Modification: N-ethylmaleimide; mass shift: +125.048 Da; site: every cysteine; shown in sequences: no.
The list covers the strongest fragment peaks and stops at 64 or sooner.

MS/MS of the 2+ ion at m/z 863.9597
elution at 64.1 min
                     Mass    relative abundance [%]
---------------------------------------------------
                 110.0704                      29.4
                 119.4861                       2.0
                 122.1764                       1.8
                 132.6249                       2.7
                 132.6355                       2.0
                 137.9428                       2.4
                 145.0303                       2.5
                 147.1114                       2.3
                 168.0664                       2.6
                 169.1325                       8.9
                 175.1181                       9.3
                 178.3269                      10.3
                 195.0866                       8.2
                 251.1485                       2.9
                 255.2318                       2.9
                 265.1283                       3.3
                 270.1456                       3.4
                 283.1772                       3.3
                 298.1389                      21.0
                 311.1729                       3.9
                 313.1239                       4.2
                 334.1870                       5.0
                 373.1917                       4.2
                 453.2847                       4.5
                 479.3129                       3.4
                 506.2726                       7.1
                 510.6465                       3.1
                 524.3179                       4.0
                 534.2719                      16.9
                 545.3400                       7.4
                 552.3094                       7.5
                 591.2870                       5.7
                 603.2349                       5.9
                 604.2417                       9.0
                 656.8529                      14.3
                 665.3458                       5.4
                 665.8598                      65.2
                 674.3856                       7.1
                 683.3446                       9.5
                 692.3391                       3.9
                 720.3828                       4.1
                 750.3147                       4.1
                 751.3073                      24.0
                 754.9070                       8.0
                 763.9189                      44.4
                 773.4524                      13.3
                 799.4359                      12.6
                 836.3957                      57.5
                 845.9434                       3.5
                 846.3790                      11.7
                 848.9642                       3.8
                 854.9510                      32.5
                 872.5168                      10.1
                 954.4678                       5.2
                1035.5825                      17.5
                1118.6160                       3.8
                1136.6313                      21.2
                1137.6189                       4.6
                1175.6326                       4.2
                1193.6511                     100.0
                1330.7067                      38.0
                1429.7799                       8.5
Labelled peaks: 175.1181 is y1 +R, 545.3400 is y5, 674.3856 is y6 +E, 773.4524 is y7 +V, 872.5168 is y8 +V, 1035.5825 is y9 +Y, 1136.6313 is y10 +T, 1193.6511 is y11 +G, 1330.7067 is y12 +H, 665.8598 is y12++, 1429.7799 is y13 +V, 763.9189 is y14++ +P, 799.4359 is y15++ +A, 298.1389 is b3 +[Acetyl]-SAP, 534.2719 is b5 +VH, 591.2870 is b6 +G, 692.3391 is b7 +T, 954.4678 is b9 +YV, 1118.6160 is y10-H2O, 1175.6326 is y11-H2O, 656.8529 is y12-H2O++, 754.9070 is y14-H2O++, 270.1456 is a3, 506.2726 is a5, 854.9510 is p-H2O++, 195.0866 is internal HG, 334.1870 is internal PVH, 110.0704 is H immonium
Top hit: [Acetyl]-SAPVHGTYVVESAVIR [0.99]
Modifications: acetylation on the N-terminus | Calculated monoisotopic mass: 1725.9050 Da | Share of listed intensity explained: 70% | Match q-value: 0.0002 | Observed mass: 1725.905 Da | Order not fixed by the main ion series: S12-I15

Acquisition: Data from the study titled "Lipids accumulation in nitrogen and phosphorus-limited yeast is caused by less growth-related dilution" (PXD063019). Species in the dataset: Yarrowia lipolytica and Rhodotorula toruloides. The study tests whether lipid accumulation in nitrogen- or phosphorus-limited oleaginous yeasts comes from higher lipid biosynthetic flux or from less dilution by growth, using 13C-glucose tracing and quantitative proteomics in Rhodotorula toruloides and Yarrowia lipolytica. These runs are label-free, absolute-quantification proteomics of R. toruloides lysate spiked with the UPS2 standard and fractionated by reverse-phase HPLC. Experimental condition: strain: IFO0880; material: cells; method: label-free data-dependent acquisition, Orbitrap Fusion Lumos. Proteolysis: trypsin. Fragmented by HCD.